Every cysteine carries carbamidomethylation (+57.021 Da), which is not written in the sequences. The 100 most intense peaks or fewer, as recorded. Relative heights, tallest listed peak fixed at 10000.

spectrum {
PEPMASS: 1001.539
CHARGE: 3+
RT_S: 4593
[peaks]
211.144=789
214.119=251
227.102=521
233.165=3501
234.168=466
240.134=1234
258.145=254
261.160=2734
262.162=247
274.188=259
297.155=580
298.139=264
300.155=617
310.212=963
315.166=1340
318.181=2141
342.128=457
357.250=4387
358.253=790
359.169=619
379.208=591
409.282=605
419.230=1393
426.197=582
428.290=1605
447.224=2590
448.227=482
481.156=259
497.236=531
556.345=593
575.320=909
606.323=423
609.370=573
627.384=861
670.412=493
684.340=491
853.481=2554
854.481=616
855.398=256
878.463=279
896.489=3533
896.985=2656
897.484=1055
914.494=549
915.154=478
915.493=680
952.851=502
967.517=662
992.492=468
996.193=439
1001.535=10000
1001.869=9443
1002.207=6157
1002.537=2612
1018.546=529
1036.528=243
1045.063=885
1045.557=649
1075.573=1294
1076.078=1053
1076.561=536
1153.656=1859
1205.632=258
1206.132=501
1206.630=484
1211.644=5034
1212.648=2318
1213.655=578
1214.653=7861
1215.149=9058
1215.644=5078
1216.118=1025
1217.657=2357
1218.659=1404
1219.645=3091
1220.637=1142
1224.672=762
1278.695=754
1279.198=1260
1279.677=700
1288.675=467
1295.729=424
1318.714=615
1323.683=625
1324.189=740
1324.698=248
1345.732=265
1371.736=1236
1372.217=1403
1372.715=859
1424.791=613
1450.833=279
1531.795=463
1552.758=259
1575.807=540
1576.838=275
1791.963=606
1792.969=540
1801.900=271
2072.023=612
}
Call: FLGEKPIEIRPVAPEDPFNPEAQAPIK [99%]
Chemical formula: C139H216N34O40; Calculated mass: 3001.5913 Da; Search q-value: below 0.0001; Protein's organism: Myxococcus xanthus; Neutral mass: 3001.595 Da
Peak labels: [(211.14, "int. PI"), (227.10, "int. PE"), (233.17, "a2"), (234.17, "a2 13C"), (240.13, "int. EK-H2O"), (258.15, "int. EK"), (261.16, "b2"), (262.16, "b2 13C"), (297.16, "int. QAP"), (298.14, "int. APE"), (300.16, "int. LGE"), (315.17, "int. GEK"), (318.18, "b3"), (342.13, "int. PED"), (357.25, "y3"), (358.25, "y3 13C"), (359.17, "int. PFN"), (419.23, "a4"), (426.20, "int. PEAQ"), (428.29, "y4"), (447.22, "b4"), (448.23, "b4 13C"), (497.24, "int. PEAQA"), (556.35, "y5"), (575.32, "b5"), (606.32, "y11²⁺"), (609.37, "int. PIEIR"), (627.38, "y6"), (853.48, "y8"), (854.48, "y8 13C"), (896.49, "b16²⁺"), (896.99, "b16²⁺ 13C"), (897.48, "b16²⁺ 13C2"), (914.49, "b8"), (967.52, "y9"), (1001.54, "parent³⁺"), (1001.87, "parent³⁺ 13C"), (1002.21, "parent³⁺ 13C2"), (1002.54, "parent³⁺ 13C3"), (1018.55, "b18²⁺"), (1036.53, "y19-NH3²⁺"), (1045.06, "y19²⁺"), (1045.56, "y19²⁺ 13C"), (1075.57, "b19²⁺"), (1076.08, "b19²⁺ 13C"), (1205.63, "y22-H2O²⁺"), (1206.13, "y22-NH3²⁺"), (1206.63, "y22-NH3²⁺ 13C"), (1211.64, "y11"), (1212.65, "y11 13C"), (1213.66, "y11 13C2"), (1214.65, "y22²⁺"), (1215.15, "y22²⁺ 13C"), (1215.64, "y22²⁺ 13C2"), (1278.70, "y23²⁺"), (1279.20, "y23²⁺ 13C"), (1323.68, "b24²⁺"), (1324.19, "b24²⁺ 13C"), (1324.70, "b24²⁺ 13C2"), (1371.74, "y25²⁺"), (1372.22, "b25²⁺"), (1372.72, "b25²⁺ 13C"), (1450.83, "b13"), (1552.76, "y14"), (1791.96, "b16"), (1792.97, "b16 13C"), (1801.90, "y17-H2O")]

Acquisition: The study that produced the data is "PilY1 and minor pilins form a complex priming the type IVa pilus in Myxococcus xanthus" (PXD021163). The sample was taken from Myxococcus xanthus DK 1622. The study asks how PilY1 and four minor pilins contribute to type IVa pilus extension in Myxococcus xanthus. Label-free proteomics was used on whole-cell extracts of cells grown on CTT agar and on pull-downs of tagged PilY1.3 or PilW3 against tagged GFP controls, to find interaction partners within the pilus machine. Sample conditions: strain: DK1622 derivative. The enzyme used for digestion was trypsin. Instrument for these spectra: Q Exactive.